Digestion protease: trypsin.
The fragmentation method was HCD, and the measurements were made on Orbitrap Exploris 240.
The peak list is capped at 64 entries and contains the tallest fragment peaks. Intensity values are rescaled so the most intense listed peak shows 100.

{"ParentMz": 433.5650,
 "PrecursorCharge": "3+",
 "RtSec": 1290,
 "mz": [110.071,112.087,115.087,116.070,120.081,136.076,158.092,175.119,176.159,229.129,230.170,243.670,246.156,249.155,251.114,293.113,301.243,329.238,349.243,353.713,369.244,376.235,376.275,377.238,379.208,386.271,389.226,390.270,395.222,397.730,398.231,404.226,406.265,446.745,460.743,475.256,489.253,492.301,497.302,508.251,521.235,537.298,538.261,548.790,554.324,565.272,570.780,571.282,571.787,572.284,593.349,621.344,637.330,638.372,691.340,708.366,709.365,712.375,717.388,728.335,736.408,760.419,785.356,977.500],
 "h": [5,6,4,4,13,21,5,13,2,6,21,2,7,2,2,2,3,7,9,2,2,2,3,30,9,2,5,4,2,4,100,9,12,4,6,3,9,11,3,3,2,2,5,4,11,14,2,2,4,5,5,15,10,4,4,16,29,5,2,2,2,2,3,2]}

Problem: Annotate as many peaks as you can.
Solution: {"tag ion": 230.17, "immonium Y": 136.08, "y5": 565.27, "immonium F": 120.08, "y1": 175.12, "b3-NH3": 554.32, "b7^2": 489.25, "y3": 379.21, "b6^2": 460.74, "immonium R-NH3": 112.09, "y1-NH3": 158.09, "y7": 785.36, "y4": 508.25, "b2-NH3": 497.30, "b2-NH3^2": 249.16, "y6": 728.34, "b4-NH3": 717.39, "b1": 386.27, "b7": 977.50}

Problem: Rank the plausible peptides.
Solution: (+229.16)-RQGYGEGFR 99%

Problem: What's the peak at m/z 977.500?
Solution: m/z: 977.500 | Ion: b7 | Description: the first 7 residues (RQGYGEG), charge 1+

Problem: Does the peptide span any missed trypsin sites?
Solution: Number missed: 1, directly after R1.

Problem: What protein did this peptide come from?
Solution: Small COPII coat GTPase SAR1A (Sar1a, P36536), residues 183 to 191; number of other genes with the same peptide: 1.

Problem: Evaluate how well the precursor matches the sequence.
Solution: Calculated m/z: 433.5650; error: +0.1 ppm.